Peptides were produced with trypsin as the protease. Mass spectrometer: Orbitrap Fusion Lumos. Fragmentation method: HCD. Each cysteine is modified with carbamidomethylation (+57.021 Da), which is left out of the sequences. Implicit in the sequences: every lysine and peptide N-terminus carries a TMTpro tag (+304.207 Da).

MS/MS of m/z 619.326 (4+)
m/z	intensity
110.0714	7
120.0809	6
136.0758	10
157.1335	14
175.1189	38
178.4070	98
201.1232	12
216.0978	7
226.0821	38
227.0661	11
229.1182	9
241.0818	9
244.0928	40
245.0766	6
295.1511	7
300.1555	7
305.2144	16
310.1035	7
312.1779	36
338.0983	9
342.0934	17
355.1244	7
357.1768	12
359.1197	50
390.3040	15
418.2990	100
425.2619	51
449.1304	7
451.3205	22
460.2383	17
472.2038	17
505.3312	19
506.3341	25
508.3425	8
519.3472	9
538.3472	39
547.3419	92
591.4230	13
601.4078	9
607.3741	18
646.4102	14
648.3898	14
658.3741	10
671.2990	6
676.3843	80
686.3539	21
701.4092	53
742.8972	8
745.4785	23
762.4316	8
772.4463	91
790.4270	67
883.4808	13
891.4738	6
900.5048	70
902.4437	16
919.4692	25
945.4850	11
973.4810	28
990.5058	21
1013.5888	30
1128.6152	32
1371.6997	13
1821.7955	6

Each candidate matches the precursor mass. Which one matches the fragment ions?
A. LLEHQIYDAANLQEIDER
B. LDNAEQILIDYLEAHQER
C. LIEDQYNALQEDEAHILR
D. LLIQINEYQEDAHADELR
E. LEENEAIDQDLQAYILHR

Answer: E
In terms of matched b and y ions, the counts are 3 for A, 2 for B, 3 for C, 2 for D and 18 for E.

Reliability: near certain
Peak assignments: y1 (175.1189), y2 (312.1779), y3 (425.2619), y4 (538.3472), y5 (701.4092), y6 (772.4463), y7 (900.5048), y8 (1013.5888), y9 (1128.6152), y11 (1371.6997), y11 2+ (686.3539), y12 2+ (742.8972), b1 (418.2990), b2 (547.3419), b3 (676.3843), b4 (790.4270), b5 (919.4692), b6 (990.5058), y2-NH3 (295.1511), y7-NH3 (883.4808), b3-H2O (658.3741), b5-NH3 (902.4437), b6-NH3 (973.4810), a1 (390.3040), a2 (519.3472), a3 (648.3898), a4 (762.4316), a5 (891.4738), internal ID-CO (201.1232), internal EN-CO (216.0978), internal EN-H2O (226.0821), internal ID (229.1182), internal EN (244.0928), internal AID (300.1555), internal IDQ (357.1768), internal DQD (359.1197), internal IDQD (472.2038), imm(H) (110.0714), imm(Y) (136.0758), whole tag (305.2144)